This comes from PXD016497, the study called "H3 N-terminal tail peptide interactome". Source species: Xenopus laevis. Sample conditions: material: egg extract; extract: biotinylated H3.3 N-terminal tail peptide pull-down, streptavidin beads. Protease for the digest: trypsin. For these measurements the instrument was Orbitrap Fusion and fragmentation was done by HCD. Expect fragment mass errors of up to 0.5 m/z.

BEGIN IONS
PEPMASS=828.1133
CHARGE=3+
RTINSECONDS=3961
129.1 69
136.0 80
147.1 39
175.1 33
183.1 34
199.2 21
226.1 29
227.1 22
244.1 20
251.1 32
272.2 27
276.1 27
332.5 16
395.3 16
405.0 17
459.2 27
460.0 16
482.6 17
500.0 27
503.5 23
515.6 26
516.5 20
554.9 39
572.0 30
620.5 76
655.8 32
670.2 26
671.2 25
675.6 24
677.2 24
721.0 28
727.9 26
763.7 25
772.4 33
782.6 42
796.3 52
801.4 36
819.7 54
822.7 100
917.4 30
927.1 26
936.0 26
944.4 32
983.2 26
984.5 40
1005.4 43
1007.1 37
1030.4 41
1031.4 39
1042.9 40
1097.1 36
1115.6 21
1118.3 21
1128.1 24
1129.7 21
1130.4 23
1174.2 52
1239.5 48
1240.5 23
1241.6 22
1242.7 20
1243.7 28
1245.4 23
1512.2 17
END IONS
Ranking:
- RVLSGEFQIVNPHLMKDLTER, 99%
Elemental formula: C109H180N32O32S
Calculated mass: 2481.3162 Da
Precursor mass error: +0.7 ppm
Share of listed intensity explained: 32%
Bonds covered: 11 of 20
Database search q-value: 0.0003
Observed mass: 2481.318 Da
Peak identities:
y1	175.1
y3	405.0
y8	1005.4
y9^2	572.0
y10	1239.5
y10^2	620.5
y11^2	677.2
b7^2	395.3
b8	917.4
b8^2	459.2
b9	1030.4
b9^2	515.6
b11	1243.7
b14^2	796.3
b17^2	983.2
b17^3	655.8
y4-18	500.0
a1 or b2^2	129.1
y10 iso1	1240.5